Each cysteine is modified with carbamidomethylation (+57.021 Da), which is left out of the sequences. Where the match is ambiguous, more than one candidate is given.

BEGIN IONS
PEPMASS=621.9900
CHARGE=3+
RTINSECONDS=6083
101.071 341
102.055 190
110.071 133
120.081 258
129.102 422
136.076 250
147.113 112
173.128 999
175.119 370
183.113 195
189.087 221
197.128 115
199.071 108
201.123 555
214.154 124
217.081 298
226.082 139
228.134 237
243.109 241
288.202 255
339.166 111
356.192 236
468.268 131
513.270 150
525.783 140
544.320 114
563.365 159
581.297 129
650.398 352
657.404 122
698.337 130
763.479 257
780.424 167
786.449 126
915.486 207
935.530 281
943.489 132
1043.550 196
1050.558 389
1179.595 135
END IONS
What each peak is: immonium Q at 101.071 | immonium E at 102.055 | immonium F at 120.081 | y1 at 175.119 | b2 at 228.134 | y2 at 288.202 | b3-NH3 at 339.166 | b3 at 356.192 | y8²⁺ at 468.268 | y9²⁺ at 525.783 | y4 at 563.365 | y10-H2O²⁺ at 581.297 | y5 at 650.398 | y12²⁺ at 698.337 | y6 at 763.479 | y8 at 935.530 | y9 at 1050.558 | y10 at 1179.595
Candidates:
1. INQLSEEN[+0.9840]GDLSFKLR, probable
Theoretical neutral mass: 1862.9374 Da; Mass error: +5.8 ppm; Order not fixed by the main ion series: I1-N2, S5-E6, G9-D10, F13-K14

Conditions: The specimen is from Homo sapiens. Conditions of this sample: material: peripheral blood mononuclear cells; treatment: inflammatory stimulation plus dexamethasone; extract: nuclear proteins; method: Q Exactive LC-MS/MS. Cleavage enzyme: trypsin. Ion dissociation was performed by HCD.